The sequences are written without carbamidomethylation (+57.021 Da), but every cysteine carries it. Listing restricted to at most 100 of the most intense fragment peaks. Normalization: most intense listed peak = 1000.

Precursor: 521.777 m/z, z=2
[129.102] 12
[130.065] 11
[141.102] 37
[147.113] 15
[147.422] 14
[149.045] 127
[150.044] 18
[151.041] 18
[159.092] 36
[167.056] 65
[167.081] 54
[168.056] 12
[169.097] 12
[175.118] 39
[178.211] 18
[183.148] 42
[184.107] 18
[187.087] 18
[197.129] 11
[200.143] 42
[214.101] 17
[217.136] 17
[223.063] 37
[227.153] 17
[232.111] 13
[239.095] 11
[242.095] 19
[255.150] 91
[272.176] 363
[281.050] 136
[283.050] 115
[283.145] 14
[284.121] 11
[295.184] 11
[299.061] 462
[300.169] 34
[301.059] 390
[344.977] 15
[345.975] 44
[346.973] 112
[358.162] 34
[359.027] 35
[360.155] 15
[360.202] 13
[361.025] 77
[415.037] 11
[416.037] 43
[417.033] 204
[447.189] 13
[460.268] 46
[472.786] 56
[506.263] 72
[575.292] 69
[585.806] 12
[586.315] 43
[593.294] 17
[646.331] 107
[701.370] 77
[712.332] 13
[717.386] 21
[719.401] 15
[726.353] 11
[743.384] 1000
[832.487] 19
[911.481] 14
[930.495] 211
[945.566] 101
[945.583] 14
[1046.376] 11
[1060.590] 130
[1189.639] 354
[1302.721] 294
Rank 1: WIPADVWR (confidence 98%)
Mods: none | Chemical formula: C51H71N13O11 | Intensity explained: 30% | Measured neutral mass: 1041.539 Da
Identified fragments: 159.09 imm(W) | 175.12 y1 | 272.18 a2 | 300.17 b2 | 460.27 y3 | 575.29 y4 | 646.33 y5 | 726.35 y6-NH3 | 743.38 y6

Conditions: The study's record names Spodoptera frugiperda and Trichoplusia ni. Recorded for this sample: strain: High Five; material: cells; extract: tryptic peptides, high pH reversed-phase prefractionated; method: MaxQuant Andromeda peak list, HCD FTMS. Digestion protease: trypsin. The software merged each recognised isotope cluster into one peak at charge 1.